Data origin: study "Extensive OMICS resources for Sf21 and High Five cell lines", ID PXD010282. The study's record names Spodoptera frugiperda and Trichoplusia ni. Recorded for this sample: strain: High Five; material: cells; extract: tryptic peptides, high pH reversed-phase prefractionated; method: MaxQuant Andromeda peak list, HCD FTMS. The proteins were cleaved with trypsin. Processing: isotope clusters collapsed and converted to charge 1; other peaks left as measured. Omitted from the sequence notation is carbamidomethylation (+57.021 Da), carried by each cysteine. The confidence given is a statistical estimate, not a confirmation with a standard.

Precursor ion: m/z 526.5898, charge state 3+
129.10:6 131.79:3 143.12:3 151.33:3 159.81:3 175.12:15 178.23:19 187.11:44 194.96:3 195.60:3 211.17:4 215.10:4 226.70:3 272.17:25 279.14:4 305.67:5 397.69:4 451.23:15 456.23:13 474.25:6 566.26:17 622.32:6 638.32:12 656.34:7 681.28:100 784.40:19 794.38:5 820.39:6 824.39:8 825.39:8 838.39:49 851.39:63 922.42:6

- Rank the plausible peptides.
  KNPTNTAGLN(deam)DFER 99%

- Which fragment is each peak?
  y1 = 175.12 | y6(2+) = 397.69 | y3 = 451.23 | y4 = 566.26 | b6-18 = 638.32 | b6 = 656.34 | y5 = 681.28 | b8 = 784.40 | y6 = 794.38 | y7 = 851.39 | y8 = 922.42

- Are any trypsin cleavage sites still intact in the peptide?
  1 found, after K1.

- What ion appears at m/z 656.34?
  Assignment for m/z 656.34: b6, i.e. the first 6 residues (KNPTNT), charge 1+.